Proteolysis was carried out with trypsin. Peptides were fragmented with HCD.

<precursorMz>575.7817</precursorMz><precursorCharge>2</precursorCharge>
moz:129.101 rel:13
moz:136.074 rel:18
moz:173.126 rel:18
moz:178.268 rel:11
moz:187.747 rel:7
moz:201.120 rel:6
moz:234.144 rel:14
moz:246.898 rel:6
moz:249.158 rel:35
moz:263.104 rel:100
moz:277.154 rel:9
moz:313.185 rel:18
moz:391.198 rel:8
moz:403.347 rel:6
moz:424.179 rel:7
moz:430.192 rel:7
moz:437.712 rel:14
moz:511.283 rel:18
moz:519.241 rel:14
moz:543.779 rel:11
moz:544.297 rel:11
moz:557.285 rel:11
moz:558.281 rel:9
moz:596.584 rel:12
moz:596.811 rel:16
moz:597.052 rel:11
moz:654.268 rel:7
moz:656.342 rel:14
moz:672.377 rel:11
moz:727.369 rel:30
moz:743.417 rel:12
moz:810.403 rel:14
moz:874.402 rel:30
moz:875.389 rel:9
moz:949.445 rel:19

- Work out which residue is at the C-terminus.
  K, lysine.

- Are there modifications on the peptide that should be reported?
  Affirmative: oxidation on M3.

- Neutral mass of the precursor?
  In daltons, 1149.549, from (m/z − 1.00728) × 2.

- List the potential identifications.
    LYM(ox)AGDHISK (confident)

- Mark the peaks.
  234.144,y2 +SK
656.342,y6
727.369,y7 +A
874.402,y8 +M(ox)
437.712,y8(2+)
519.241,y9(2+) +Y
277.154,b2 +LY
129.101,y1-18
810.403,y8-64
249.158,a2
543.779,parent-64(2+)
136.074,imm Y

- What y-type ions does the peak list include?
  y2, y6, y7, y8 and y9.